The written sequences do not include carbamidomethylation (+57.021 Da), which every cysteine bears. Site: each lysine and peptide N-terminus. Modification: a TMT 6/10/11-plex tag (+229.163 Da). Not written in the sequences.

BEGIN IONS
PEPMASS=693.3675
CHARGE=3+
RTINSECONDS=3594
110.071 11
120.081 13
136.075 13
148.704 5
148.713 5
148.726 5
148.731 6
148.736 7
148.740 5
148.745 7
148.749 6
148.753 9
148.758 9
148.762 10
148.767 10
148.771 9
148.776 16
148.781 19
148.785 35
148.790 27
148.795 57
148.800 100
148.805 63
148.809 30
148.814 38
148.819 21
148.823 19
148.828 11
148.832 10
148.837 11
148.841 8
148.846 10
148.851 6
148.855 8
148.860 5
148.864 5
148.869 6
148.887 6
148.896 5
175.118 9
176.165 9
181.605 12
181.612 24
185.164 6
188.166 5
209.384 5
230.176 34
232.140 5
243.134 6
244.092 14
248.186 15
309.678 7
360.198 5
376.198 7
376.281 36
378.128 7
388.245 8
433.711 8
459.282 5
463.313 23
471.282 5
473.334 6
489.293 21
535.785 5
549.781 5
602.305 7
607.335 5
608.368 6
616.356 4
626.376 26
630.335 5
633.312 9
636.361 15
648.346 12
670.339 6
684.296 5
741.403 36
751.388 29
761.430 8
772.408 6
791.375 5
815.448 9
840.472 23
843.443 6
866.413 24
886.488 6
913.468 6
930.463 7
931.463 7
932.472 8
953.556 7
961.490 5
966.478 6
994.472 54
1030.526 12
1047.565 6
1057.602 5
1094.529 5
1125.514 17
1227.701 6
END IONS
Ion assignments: y1+ +K (376.281); y2+ +S (463.313); y3+ +Y (626.376); y4+ +D (741.403); y5+ +V (840.472); y6+ +L (953.556); b2+ +SA (388.245); b3+ +T (489.293); b4+ +F (636.361); b5+ +D (751.388); b6+ +D (866.413); b7+ +Q (994.472); b8+ +M (1125.514); y3-H2O+ (608.368); b3-H2O+ (471.282); a7+ (966.478); F immonium (120.081); Y immonium (136.075)
Top candidate: SATFDDQMLVDYSK - 90%
Modified residues: only the fixed ones
Mass error: +17.5 ppm
Backbone bonds with an ion: 12 of 13
Source protein: Glucose-6-phosphate isomerase (pgi, P0A6T2)
Observed mass: 2077.081 Da
Termini: one end was not made by the enzyme

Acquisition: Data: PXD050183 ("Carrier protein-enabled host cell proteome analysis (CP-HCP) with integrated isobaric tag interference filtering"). Sample: Escherichia coli. Enzyme used for proteolysis: trypsin. How were the spectra acquired? On Orbitrap Fusion, using HCD.